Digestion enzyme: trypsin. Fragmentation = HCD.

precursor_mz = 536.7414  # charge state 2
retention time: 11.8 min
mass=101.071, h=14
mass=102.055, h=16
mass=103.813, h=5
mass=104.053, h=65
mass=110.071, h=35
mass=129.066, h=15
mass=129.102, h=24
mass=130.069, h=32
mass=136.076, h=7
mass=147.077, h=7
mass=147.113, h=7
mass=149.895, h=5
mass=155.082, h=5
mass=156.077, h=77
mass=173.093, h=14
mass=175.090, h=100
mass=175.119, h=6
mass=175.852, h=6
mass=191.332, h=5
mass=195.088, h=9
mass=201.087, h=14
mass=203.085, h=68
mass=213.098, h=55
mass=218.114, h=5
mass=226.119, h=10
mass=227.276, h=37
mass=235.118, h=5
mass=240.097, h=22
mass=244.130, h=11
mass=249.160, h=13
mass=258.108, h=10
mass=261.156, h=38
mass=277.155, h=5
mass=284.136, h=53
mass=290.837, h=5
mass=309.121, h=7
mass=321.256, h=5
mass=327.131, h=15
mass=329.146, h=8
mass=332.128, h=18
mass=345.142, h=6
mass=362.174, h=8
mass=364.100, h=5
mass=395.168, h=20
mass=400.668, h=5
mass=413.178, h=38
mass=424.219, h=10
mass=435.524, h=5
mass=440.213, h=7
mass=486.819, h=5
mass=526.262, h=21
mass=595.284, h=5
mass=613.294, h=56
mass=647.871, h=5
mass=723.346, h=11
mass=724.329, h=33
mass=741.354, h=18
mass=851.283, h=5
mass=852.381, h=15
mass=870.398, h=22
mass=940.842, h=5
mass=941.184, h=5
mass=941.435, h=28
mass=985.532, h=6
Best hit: MAEQSLEAGH
Confidence: 0.99
Molecular formula: C43H69N13O17S; Error: +2.6 ppm; Bonds covered: 9 of 9; Neutral mass: 1071.468 Da; Cleavage: one end was not made by the enzyme
What each peak is:
175.090,a2+
156.077,y1+
203.085,b2+
104.053,imm M
613.294,y6+
213.098,y2+
284.136,y3+
413.178,y4+
110.071,imm H
724.329,y7-NH3+
941.435,y9+
240.097,EQ-H2O internal
870.398,y8+
526.262,y5+
395.168,y4-H2O+
332.128,b3+
741.354,y7+
102.055,imm E
327.131,EQS-H2O internal
852.381,y8-H2O+
129.066,AG internal
173.093,AE-CO internal
201.087,AE internal
101.071,imm Q
723.346,y7-H2O+
258.108,EQ internal
195.088,y2-H2O+
362.174,y7-H2O++
329.146,AEQ internal
345.142,EQS internal
595.284,y6-H2O+